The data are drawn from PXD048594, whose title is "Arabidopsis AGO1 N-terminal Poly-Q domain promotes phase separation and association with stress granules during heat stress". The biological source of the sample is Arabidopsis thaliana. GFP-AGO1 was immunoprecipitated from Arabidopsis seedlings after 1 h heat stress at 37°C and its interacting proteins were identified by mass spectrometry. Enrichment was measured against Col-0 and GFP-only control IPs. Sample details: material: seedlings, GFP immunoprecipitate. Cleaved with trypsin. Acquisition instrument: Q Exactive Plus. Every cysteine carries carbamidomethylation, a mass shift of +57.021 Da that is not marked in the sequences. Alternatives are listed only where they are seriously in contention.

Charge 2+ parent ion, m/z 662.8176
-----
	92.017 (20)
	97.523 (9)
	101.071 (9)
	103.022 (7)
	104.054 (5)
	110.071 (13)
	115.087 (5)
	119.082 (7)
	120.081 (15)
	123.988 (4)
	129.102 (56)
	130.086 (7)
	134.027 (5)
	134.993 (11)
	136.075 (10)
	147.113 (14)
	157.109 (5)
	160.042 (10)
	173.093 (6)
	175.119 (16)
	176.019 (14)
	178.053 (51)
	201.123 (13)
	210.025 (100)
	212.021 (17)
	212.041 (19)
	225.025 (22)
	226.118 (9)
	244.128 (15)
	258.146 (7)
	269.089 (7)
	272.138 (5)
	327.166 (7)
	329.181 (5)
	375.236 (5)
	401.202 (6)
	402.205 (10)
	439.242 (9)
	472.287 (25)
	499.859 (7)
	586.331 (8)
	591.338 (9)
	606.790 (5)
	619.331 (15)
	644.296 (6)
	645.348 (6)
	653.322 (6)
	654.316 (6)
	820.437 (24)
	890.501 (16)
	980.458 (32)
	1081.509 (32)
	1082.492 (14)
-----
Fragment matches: y1 175.119, y3 375.236, y4 472.287, y5 586.331, y7 820.437, y8 980.458, y9 1081.509, b3 244.128, y1-H2O 157.109, y7-NH3(2+) 402.205, b3-H2O 226.118, b4-H2O 327.166, precursor-NH3(2+) 654.316, int. GVT 258.146, Imm-F 120.081
What it could be:
#1 SGVTCSFNPVTR (prob. 0.99)
PTMs: only the fixed ones; Monoisotopic mass: 1323.6241 Da; Cleavages seen: 7 of 11; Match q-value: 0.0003; Observed mass: 1323.621 Da; Order not fixed by the main ion series: S1-V3, S6-F7, V10-T11